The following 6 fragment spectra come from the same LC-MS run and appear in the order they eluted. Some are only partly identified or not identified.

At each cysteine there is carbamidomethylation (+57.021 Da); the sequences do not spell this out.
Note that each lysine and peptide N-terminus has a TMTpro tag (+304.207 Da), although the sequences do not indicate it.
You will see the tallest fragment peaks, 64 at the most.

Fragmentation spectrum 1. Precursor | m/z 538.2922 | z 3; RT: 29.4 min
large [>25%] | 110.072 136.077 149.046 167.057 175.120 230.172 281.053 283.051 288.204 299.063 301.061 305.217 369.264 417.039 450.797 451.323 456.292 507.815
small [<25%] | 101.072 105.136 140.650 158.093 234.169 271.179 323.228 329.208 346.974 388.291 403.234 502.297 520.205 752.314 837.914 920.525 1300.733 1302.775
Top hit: unknown

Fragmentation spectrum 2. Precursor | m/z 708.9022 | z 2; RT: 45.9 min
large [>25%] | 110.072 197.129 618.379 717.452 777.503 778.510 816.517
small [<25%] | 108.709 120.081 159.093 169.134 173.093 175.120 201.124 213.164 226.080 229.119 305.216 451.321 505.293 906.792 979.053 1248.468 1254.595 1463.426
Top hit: unknown

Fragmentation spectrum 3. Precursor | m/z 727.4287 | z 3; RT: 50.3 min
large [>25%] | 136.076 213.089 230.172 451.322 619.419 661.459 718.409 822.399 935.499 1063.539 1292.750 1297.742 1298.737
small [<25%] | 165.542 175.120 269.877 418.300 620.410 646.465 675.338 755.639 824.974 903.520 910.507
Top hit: IECDIQLETIPLK
Assignment confidence: 0.85
Other contenders: none of these - 0.15
Peaks accounted for: 418.30 b1, 451.32 y1, 661.46 y3, 822.40 b4, 1063.54 b6

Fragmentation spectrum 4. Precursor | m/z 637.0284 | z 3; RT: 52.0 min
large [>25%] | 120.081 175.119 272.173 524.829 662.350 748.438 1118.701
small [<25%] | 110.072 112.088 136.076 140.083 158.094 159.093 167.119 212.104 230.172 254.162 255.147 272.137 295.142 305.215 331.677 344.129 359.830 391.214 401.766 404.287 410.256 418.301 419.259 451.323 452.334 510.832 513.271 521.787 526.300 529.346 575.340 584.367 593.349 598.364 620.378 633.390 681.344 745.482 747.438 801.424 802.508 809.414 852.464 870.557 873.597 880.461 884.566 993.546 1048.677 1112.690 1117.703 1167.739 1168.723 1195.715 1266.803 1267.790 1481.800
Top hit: RVLEVFFVPMDPR
Assignment confidence: 0.45
Other contenders: none of these - 0.55
Peaks accounted for: 112.09 immonium R-NH3, 120.08 immonium F, 158.09 y1-NH3, 175.12 y1, 254.16 y2-H2O, 255.15 y2-NH3, 272.17 y2, 305.22 whole tag, 344.13 int. PMD, 401.77 b4++, 524.83 b6++, 598.36 b7++, 802.51 b4, 884.57 b5-NH3, 1195.72 b7

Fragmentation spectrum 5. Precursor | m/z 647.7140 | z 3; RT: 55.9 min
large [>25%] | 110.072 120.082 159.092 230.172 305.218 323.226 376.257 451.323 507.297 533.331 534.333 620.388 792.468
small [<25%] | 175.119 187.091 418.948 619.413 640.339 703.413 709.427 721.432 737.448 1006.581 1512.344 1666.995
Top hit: no confident match

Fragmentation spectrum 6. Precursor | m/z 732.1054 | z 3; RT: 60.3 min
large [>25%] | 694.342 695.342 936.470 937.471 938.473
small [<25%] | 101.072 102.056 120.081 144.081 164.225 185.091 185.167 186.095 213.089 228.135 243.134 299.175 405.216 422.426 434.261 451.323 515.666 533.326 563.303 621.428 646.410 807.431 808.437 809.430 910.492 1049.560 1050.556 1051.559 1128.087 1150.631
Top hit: no reliable match

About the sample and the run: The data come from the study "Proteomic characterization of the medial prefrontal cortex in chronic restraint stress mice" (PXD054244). Sampled organism(s): Mus musculus. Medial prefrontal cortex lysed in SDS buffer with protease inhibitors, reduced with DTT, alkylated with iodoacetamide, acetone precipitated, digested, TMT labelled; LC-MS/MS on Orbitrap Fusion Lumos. Peptides were generated by digestion with trypsin. Which instrument? Orbitrap Fusion Lumos.